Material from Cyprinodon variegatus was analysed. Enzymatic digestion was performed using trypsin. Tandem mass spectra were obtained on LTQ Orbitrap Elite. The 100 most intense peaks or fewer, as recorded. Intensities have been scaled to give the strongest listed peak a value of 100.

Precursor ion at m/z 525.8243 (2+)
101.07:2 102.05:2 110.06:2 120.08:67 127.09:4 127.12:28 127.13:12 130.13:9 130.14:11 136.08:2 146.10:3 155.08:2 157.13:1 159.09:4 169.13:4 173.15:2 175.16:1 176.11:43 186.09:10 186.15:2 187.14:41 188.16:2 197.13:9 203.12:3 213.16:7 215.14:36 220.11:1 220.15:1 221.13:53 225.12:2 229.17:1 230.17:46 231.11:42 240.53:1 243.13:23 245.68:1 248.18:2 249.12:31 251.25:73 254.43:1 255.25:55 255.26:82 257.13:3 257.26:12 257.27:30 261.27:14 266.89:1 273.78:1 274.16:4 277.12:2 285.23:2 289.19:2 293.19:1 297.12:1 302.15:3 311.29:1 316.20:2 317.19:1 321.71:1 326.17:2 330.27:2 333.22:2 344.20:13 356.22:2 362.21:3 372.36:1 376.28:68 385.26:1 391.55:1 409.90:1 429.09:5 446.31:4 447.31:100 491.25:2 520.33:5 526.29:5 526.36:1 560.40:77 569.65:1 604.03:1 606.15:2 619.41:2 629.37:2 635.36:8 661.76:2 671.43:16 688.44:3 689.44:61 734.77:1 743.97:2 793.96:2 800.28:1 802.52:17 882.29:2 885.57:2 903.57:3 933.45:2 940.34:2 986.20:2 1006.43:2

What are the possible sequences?
FTIELAK(+229.16)
Assignment confidence: 99%
Other candidates: none found

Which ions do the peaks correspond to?
m/z 376.28: y1
m/z 447.31: y2
m/z 560.40: y3
m/z 689.44: y4
m/z 802.52: y5
m/z 903.57: y6
m/z 249.12: b2
m/z 362.21: b3
m/z 491.25: b4
m/z 671.43: y4-H2O
m/z 885.57: y6-H2O
m/z 231.11: b2-H2O
m/z 344.20: b3-H2O
m/z 221.13: a2
m/z 187.14: int TI-CO
m/z 197.13: int TI-H2O
m/z 215.14: int TI
m/z 225.12: int IE-H2O
m/z 243.13: int IE
m/z 356.22: int IEL
m/z 102.05: imm E
m/z 120.08: imm F
m/z 230.17: tag ion
m/z 127.12: tag reporter
m/z 127.13: tag reporter
m/z 130.13: tag reporter
m/z 130.14: tag reporter

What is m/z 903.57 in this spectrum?
The peak at m/z 903.57 is y6: the last 6 residues (TIELAK), charge 1+.

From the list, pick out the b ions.
b2, b3 and b4.